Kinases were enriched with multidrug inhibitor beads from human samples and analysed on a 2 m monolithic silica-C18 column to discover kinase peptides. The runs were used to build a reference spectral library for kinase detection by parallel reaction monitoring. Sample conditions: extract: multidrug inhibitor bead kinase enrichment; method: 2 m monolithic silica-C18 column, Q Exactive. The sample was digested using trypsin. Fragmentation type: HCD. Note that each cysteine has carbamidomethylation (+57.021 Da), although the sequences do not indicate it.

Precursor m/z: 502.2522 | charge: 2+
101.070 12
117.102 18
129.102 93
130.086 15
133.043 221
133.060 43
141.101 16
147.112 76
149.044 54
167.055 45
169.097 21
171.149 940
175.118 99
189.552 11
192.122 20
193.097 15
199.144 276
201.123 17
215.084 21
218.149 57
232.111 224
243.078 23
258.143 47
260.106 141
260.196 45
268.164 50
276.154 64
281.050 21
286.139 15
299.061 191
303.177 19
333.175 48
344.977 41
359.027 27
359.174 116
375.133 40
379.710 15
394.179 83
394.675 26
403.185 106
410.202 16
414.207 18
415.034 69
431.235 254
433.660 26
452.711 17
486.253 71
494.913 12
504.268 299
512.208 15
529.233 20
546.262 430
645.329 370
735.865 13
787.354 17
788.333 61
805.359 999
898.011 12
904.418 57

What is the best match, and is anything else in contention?
VVCVDQQR (confidence 99%)

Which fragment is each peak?
immonium Q = 101.070 | immonium C(cam) = 133.043 | a2 = 171.149 | y1 = 175.118 | b2 = 199.144 | VC-28 internal = 232.111 | VC internal = 260.106 | y2 = 303.177 | b3 = 359.174 | CVD internal = 375.133 | y6-18^2 = 394.179 | y6^2 = 403.185 | y3-17 = 414.207 | y3 = 431.235 | y4-17 = 529.233 | y4 = 546.262 | y5 = 645.329 | y6-18 = 787.354 | y6-17 = 788.333 | y6 = 805.359

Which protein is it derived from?
Activin receptor type-1 (ACVR1, Q04771), residues 447 to 454.

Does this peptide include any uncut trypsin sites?
Count: 0.